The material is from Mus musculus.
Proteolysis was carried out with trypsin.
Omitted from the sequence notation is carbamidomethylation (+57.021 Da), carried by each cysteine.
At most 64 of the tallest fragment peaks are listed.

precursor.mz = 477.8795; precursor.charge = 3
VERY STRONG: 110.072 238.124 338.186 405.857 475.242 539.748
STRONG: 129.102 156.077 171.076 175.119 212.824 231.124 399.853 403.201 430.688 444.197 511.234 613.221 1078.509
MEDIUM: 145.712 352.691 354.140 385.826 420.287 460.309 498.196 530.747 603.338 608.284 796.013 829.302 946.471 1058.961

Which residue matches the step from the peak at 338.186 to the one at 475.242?
The gap comes to 137.056. The residue that fits is histidine (H), residue mass 137.059.

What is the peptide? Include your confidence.
TDHGSESDKHYR
How sure: very strong
Other candidates: none in contention

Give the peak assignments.
immonium H = 110.07, y1+ = 175.12, y3++ = 238.12, y2+ = 338.19, b3+ = 354.14, y6++ = 403.20, y10+++ = 405.86, y11+++ = 444.20, y3+ = 475.24, b5+ = 498.20, y8++ = 511.23, y9-H2O++ = 530.75, y9++ = 539.75, y4+ = 603.34, y10++ = 608.28, b8+ = 829.30, y9+ = 1078.51